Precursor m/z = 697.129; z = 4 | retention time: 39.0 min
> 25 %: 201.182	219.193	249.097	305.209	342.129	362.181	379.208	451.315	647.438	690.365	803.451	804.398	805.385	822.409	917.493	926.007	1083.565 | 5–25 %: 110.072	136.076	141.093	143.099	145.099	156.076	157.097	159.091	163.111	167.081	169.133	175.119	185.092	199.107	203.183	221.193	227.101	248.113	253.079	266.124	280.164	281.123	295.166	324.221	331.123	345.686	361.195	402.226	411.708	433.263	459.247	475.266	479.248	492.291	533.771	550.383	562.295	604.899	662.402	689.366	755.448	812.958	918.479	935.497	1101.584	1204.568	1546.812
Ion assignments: 451.32: y1; 550.38: y2; 647.44: y3; 324.22: y3(2+); 604.90: y5(2+); 662.40: y6(2+); 755.45: y7(2+); 812.96: y8(2+); 926.01: y10(2+); 266.12: b2; 379.21: b3; 492.29: b4; 822.41: b7; 411.71: b7(2+); 935.50: b8; 248.11: b2-H2O; 249.10: b2-NH3; 361.20: b3-H2O; 362.18: b3-NH3; 475.27: b4-NH3; 562.30: b5-NH3; 689.37: b6-H2O; 804.40: b7-H2O; 805.39: b7-NH3; 459.25: b8-H2O(2+); 199.11: int(PE-CO); 227.10: int(PE); 331.12: int(SQD); 342.13: int(PED); 110.07: imm H; 159.09: imm W
Match: QHLLSQDLPEDWDK(itraq8)EPVK(itraq8)
P(correct): 0.99
Lower-ranked matches: nothing close
Formula: C111[13C]14H197N31[15N]2O38 | Neutral mass: 2784.487 Da | Order not shown by the fragments: Q1-H2, S5-D7, P9-E10, K14-E15

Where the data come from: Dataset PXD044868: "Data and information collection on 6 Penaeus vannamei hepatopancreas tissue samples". This sample is of Penaeus vannamei origin. Recorded for this sample: material: hepatopancreas; treatment: white spot syndrome virus infection; time: 12 h post infection. Protein digestion was performed with trypsin. Which instrument? Q Exactive HF.